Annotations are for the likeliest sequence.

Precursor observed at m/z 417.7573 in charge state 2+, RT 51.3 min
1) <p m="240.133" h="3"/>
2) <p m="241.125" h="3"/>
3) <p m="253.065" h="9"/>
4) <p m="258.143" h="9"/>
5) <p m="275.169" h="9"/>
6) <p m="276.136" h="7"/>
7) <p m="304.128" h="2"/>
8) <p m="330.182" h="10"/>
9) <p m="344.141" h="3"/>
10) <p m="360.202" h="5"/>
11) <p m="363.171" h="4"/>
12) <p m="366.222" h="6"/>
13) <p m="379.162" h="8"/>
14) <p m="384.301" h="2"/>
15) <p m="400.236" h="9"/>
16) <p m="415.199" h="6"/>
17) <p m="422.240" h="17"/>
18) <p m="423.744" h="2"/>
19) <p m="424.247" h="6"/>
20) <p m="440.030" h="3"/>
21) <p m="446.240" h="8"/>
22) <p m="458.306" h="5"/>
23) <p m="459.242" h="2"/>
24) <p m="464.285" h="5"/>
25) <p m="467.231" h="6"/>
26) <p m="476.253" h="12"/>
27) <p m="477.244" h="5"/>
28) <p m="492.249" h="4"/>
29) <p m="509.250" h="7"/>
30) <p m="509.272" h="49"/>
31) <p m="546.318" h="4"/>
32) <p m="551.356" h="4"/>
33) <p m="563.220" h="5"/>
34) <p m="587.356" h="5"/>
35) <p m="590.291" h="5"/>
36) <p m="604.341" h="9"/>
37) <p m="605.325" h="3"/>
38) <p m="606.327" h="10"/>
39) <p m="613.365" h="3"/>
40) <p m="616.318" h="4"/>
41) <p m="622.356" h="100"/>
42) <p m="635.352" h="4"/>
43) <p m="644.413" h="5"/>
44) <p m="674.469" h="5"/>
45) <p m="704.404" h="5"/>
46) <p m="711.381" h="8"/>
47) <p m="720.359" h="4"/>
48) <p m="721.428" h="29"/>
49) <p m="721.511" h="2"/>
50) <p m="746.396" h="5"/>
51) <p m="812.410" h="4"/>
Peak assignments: y5 (622.356), y4 (509.272), y6 (721.428), y3 (422.240), internal-LSFQ (476.253), y2-NH3 (258.143), y5-H2O (604.341), y2 (275.169), internal-FQ (276.136), y6-NH3 (704.404), y4-NH3 (492.249), y5-NH3 (605.325)
Best hit: LVLSFQK
Est. probability: 99%
Mods: none | Molecular formula: C40H67N9O10 | Theoretical neutral mass: 833.5011 Da | Precursor error: -1.2 ppm | Explained intensity: 56% | Cleavages seen: 5 of 6 | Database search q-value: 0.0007 | Measured neutral mass: 833.500 Da | Stretches of unproven order: Q6-K7

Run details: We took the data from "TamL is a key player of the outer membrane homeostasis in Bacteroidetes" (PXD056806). Sample from Flavobacterium johnsoniae. Experimental condition: medium: CYE medium. Enzyme: trypsin. Instrument for these spectra: timsTOF Pro.